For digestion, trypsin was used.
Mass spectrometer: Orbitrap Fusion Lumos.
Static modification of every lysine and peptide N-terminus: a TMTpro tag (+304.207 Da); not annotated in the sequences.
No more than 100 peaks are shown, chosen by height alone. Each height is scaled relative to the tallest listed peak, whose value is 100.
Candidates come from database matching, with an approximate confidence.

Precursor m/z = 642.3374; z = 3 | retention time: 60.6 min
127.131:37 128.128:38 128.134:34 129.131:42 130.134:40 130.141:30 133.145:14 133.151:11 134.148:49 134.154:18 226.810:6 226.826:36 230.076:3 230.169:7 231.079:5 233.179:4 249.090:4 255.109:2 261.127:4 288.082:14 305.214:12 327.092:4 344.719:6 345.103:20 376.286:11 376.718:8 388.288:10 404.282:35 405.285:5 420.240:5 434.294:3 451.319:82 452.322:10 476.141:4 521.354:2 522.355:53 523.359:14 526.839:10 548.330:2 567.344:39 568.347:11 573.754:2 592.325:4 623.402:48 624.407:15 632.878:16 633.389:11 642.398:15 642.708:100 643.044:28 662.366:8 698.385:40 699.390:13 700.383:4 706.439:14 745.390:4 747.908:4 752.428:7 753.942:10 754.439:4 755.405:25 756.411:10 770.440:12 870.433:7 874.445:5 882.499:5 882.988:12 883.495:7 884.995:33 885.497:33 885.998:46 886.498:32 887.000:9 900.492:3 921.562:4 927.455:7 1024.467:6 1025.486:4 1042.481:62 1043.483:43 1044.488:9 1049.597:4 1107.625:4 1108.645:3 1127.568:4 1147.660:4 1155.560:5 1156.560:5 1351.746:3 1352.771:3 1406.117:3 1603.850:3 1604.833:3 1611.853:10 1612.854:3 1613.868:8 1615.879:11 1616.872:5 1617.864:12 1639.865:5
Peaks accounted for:
- y1, 451.319
- y2, 522.355
- y3, 623.402
- y4, 770.440
- b1, 404.282
- b2, 567.344
- b3, 698.385
- b4, 755.405
- b5, 870.433
- b6, 927.455
- b7, 1042.481
- b8, 1155.560
- y1-NH3, 434.294
- y4-CH4SO, 706.439
- y4-H2O, 752.428
- y4-H2O++, 376.718
- b7-H2O, 1024.467
- a1, 376.286
- a8, 1127.568
- internal-GN(deam)G, 230.076
- internal-M(ox)T-H2O, 231.079
- internal-M(ox)T, 249.090
- internal-IM(ox), 261.127
- internal-N(deam)GD, 288.082
- internal-GN(deam)GD, 345.103
- intact tag, 305.214
- tag reporter, 127.131
- tag reporter, 128.128
- tag reporter, 128.134
- tag reporter, 129.131
- tag reporter, 130.134
- tag reporter, 130.141
- tag reporter, 133.145
- tag reporter, 133.151
- tag reporter, 134.148
- tag reporter, 134.154
- b1 13C, 405.285
- y1 13C, 452.322
- y2 13C, 523.359
- b2 13C, 568.347
- y3 13C, 624.407
- b3 13C, 699.390
- b4 13C, 756.411
- b7 13C, 1043.483
- b7 13C2, 1044.488
- b8 13C, 1156.560
Candidate: VYMGN(deam)GDIM(ox)TAK (0.99)
Modified residues: deamidation on N5 and oxidation on M9
Formula: C71[13C]14H139N15[15N]4O26S2
Calculated monoisotopic mass: 1923.9931 Da
Error: -1.4 ppm
Backbone bonds with an ion: 11 of 11
Source protein: Uncharacterized protein (Bd2212, Q6ML11)
Location: 311-322
Species: Bdellovibrio bacteriovorus
Stretches of unproven order: none